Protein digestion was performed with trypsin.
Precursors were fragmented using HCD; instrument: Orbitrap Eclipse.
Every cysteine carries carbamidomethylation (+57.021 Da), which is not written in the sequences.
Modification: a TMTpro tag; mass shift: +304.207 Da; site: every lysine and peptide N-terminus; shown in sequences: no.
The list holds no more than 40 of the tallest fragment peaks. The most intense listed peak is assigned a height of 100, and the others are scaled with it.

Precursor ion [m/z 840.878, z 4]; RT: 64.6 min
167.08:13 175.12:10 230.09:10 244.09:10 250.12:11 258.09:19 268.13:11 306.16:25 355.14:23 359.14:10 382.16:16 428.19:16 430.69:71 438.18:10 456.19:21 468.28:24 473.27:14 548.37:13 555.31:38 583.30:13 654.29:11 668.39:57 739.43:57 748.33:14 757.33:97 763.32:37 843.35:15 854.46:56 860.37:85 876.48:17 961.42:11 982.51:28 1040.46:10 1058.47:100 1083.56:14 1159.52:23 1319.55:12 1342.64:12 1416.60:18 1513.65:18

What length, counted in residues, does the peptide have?
27 amino acid residues.

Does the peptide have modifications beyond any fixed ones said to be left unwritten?
Yes, it has phosphorylation on S12.

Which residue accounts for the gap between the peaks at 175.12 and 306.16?
Observed difference: 131.04. Matching residue: methionine (M). Residue mass: 131.04.

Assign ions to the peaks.
175.12 [y1+] | 230.09 [internal PC-CO] | 244.09 [internal DQ] | 258.09 [internal PC] | 306.16 [y2+] | 355.14 [internal PPC] | 359.14 [internal PCT] | 382.16 [y6++] | 430.69 [y7++] | 456.19 [internal PPCT] | 468.28 [b1+] | 555.31 [b2+] | 654.29 [internal PPCTPT] | 668.39 [b3+] | 739.43 [b4+] | 748.33 [y13-H2O++] | 757.33 [y13++] | 763.32 [y6+] | 843.35 [y7-NH3+] | 854.46 [b5+] | 860.37 [y7+] | 961.42 [y8+] | 982.51 [b6+] | 1040.46 [y9-H2O+] | 1058.47 [y9+] | 1083.56 [b7+] | 1159.52 [y10+] | 1319.55 [y11+] | 1342.64 [b10+] | 1416.60 [y12+] | 1513.65 [y13+]

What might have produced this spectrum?
- YSLADQTSGDQS(ph)PLPPCTPTPPCAEMR, probability 0.95